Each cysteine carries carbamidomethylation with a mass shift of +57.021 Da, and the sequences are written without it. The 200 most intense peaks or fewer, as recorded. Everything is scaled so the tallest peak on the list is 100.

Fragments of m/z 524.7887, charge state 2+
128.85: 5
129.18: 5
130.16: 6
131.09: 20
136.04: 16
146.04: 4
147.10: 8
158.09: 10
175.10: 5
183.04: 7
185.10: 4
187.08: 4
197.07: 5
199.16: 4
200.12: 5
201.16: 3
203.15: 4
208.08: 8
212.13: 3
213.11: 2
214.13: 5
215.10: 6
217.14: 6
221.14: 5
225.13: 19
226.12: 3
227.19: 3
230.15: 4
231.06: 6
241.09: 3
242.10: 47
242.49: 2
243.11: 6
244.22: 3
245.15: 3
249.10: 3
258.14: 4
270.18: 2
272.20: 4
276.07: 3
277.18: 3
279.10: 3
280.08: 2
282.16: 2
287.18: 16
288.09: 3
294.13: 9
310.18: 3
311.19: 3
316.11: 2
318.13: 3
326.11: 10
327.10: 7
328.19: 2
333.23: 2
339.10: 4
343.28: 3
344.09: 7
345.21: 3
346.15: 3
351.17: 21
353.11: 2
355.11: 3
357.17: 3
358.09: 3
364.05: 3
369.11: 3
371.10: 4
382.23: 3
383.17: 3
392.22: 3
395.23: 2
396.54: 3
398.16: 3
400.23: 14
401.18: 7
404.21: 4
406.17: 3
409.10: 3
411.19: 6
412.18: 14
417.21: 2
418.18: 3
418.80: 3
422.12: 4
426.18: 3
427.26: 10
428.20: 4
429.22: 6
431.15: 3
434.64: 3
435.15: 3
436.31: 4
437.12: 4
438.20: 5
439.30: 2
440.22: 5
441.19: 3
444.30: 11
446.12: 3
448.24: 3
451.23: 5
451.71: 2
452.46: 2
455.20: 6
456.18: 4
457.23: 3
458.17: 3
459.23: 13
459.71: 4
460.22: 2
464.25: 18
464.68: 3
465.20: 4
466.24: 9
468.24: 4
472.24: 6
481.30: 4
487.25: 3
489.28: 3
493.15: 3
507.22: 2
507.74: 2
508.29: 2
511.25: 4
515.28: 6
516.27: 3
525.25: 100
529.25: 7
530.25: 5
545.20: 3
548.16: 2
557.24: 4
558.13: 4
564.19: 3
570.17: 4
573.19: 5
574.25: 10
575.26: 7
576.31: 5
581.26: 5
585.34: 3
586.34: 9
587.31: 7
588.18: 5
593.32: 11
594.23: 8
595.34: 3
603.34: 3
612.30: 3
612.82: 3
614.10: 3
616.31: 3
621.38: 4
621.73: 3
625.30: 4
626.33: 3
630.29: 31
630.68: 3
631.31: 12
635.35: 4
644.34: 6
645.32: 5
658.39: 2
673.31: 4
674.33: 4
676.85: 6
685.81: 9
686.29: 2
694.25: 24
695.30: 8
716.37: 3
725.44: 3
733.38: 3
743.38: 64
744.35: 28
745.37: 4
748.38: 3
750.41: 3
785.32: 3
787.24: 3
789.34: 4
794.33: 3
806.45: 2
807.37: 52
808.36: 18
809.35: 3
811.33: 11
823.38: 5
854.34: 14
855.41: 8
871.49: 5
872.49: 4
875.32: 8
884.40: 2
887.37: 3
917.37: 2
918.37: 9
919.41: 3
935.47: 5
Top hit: IQITEIGM[Oxidation]K (0.99)
Error: -0.6 ppm; Explained intensity: 19%; Cleavages seen: 8 of 8; Protein: Uncharacterized protein (Tery_3159, Q10ZN7); Neutral mass: 1047.563 Da
Fragment matches: 807.37 y7; 242.10 b2; 694.25 y6; 351.17 y3; 225.13 b2-NH3; 808.36 y7 13C; 464.25 y4; 593.32 y5; 294.13 y2; 147.10 y1; 695.30 y6 13C; 214.13 a2; 935.47 y8; 585.34 b5; 884.40 b8-H2O

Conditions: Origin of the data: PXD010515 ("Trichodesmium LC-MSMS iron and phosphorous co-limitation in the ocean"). The sample comes from Trichodesmium erythraeum IMS101. Sample details: strain: IMS101. The digesting enzyme was trypsin. MS/MS acquired on Orbitrap Fusion. Fragments were measured at unit resolution, so match them within 0.5 m/z.